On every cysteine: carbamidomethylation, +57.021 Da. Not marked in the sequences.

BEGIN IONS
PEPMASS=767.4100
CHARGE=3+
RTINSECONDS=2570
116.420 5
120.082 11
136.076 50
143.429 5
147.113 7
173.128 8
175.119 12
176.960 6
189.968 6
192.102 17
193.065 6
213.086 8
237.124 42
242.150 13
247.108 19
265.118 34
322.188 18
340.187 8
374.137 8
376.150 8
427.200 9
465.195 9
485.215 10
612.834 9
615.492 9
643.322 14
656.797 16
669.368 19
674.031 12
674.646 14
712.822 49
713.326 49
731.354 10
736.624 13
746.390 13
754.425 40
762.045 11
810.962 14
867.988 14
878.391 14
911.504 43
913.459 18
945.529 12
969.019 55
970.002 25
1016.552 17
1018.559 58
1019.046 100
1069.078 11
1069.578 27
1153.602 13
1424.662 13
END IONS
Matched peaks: 175.119 is y1 +R, 945.529 is y9, 1016.552 is y10 +A, 1153.602 is y11 +H, 612.834 is y12++ +A, 669.368 is y13++ +I, 754.425 is y15++ +GI, 810.962 is y16++ +L, 867.988 is y17++ +N, 911.504 is y18++ +S, 969.019 is y19++ +D, 1018.559 is y20++ +V, 1069.078 is y21++ +T, 265.118 is b2 +YT, 247.108 is b2-H2O, 237.124 is a2, 322.188 is internal IAH, 136.076 is immonium Y, 1069.578 is y21++ isotope
What it could be:
1) YTVDSNLGIIAHAGQGVSQTLR (prob. 90%)
Formula: C99H162N30O33
Bond coverage: 13 of 21
Protein match: LIM/homeobox protein Lhx4 (LHX4, Q969G2)
Position in protein: 332-353
Residues the ladder does not order: G8-I9, G14-L21

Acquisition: Organism(s): Homo sapiens. Peptides were fragmented with HCD.